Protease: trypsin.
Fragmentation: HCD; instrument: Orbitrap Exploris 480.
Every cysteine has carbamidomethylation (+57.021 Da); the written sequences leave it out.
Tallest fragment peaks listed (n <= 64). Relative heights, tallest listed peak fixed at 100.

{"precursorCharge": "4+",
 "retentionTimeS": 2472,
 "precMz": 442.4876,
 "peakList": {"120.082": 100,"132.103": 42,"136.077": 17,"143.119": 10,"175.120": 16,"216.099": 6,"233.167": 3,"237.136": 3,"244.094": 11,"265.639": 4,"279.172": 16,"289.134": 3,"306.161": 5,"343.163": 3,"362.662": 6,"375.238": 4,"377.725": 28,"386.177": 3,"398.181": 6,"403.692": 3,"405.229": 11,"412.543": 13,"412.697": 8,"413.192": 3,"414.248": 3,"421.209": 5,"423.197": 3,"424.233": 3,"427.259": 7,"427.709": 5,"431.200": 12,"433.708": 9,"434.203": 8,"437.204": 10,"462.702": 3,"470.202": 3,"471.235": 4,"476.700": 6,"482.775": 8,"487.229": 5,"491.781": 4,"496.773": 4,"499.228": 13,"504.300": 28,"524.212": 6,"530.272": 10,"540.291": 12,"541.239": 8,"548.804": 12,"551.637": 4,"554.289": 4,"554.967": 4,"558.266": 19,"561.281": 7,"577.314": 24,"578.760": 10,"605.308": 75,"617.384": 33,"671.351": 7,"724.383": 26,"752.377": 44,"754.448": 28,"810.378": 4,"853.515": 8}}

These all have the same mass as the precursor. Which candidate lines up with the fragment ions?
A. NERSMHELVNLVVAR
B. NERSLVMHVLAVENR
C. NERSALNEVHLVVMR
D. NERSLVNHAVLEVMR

C. How many b and y ions does each candidate match? 5 for A, 4 for B, 16 for C and 6 for D.

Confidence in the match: 99%
Labelled peaks: 617.38 y5 | 504.30 y4 | 377.73 y6²⁺ | 754.45 y6 | 558.27 b5 | 175.12 y1 | 548.80 y9²⁺ | 540.29 y9-NH3²⁺ | 244.09 b2 | 405.23 y3 | 530.27 a5 | 541.24 b5-NH3 | 853.52 y7 | 482.78 y8-H2O²⁺ | 671.35 b6 | 427.26 y7²⁺ | 216.10 a2 | 306.16 y2 | 487.23 b4 | 551.64 y14³⁺ | 491.78 y8²⁺ | 289.13 y2-NH3 | 343.16 internal NEV | 470.20 b4-NH3